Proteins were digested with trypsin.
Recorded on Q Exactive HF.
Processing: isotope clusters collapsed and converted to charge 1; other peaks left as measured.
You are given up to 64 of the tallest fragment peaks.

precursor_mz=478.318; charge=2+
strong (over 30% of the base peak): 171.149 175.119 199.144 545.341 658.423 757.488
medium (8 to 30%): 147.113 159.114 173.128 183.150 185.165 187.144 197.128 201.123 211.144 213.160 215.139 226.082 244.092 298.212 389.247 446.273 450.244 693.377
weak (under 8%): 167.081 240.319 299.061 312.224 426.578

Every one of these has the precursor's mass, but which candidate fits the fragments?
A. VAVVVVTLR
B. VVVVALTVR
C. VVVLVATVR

Answer: C

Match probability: 99%
What each peak is: 171.149 is a2; 173.128 is internal TV-28; 175.119 is y1; 185.165 is internal VL-28; 199.144 is b2; 201.123 is internal TV; 213.160 is internal VL; 298.212 is b3; 446.273 is y4; 545.341 is y5; 658.423 is y6; 757.488 is y7